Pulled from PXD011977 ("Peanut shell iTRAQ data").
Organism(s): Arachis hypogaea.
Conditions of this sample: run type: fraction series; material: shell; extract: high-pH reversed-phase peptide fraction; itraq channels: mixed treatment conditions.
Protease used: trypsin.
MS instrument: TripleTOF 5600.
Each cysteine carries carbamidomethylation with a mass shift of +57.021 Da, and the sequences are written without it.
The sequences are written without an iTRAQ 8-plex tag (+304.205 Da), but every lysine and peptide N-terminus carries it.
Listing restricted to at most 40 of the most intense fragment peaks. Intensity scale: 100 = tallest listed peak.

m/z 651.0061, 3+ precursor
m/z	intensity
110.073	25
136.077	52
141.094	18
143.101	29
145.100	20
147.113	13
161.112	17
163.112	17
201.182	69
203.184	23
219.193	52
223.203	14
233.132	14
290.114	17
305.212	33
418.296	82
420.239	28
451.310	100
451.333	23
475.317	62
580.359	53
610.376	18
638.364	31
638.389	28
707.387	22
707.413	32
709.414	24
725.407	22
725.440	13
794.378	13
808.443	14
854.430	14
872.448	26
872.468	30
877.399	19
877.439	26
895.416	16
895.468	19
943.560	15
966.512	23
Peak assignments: 451.310 = y_1+ +K, 580.359 = y_2+ +E, 709.414 = y_3+ +E, 895.468 = y_5+ +DA, 966.512 = y_6+ +A, 418.296 = b_1+ +I, 475.317 = b_2+ +G, 638.389 = b_3+ +Y, 725.407 = b_4+ +S, 872.448 = b_5+ +M[+15.9949], 707.413 = b_4-H2O+, 854.430 = b_5-H2O+, 610.376 = a_3+, 136.077 = Y immonium, 305.212 = whole tag
Assignment: IGYSM[+15.9949]IADAEEK 0.99
Matched intensity: 50%
Cleavages seen: 10 of 11
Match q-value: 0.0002
Observed mass: 1949.996 Da